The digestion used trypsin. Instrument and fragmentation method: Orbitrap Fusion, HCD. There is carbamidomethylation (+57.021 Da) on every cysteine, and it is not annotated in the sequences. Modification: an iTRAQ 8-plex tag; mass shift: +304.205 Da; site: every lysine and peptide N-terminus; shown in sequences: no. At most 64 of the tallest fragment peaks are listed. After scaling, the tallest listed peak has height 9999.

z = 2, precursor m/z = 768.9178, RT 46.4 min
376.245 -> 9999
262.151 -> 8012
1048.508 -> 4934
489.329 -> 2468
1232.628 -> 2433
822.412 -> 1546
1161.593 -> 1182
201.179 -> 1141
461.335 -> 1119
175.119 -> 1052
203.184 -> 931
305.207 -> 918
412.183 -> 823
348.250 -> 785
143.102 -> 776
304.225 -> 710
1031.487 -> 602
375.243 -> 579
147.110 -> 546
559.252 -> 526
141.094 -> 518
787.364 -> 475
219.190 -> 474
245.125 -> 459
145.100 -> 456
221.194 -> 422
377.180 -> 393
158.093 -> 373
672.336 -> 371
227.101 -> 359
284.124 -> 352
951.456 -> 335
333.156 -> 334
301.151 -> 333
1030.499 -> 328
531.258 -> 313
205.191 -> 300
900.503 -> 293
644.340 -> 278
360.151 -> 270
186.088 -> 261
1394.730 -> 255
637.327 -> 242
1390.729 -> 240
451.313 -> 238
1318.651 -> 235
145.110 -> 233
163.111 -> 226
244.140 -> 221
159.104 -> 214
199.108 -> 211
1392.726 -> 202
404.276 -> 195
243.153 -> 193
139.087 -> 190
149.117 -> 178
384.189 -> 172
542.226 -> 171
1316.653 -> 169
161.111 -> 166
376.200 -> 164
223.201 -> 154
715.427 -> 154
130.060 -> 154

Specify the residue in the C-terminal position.
R, arginine.

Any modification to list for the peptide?
None to report.

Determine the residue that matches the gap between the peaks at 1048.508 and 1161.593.
The distance between the peaks is 113.085, which fits the residue mass of leucine or isoleucine (L/I), 113.084.

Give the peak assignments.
{"175.119": "y1 +R", "262.151": "y2 +S", "377.180": "y3 +D", "637.327": "y5 +FI", "822.412": "y7 +GQ", "951.456": "y8 +E", "1048.508": "y9 +P", "1161.593": "y10 +I", "376.245": "b1 +A", "489.329": "b2 +I", "715.427": "b4 +PE", "900.503": "b6 +GQ", "158.093": "y1-NH3", "244.140": "y2-H2O", "245.125": "y2-NH3", "360.151": "y3-NH3", "1030.499": "y9-H2O", "1031.487": "y9-NH3", "348.250": "a1", "461.335": "a2", "186.088": "int GQ", "199.108": "int PE-CO", "227.101": "int PE", "284.124": "int PEG", "333.156": "int GQF", "412.183": "int PEGQ", "559.252": "int PEGQF", "672.336": "int PEGQFI"}

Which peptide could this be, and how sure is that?
  AIPEGQFIDSR - high, 99%

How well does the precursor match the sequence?
The mass error is -2.6 ppm, as the calculated m/z is 768.9198.

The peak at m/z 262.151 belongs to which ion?
The ion at m/z 262.151 is y2, corresponding to the last 2 residues (SR), charge 1+.

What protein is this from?
Myosin-7 (MYH7, P79293), residues 729 to 739; number of other genes with the same peptide: 20.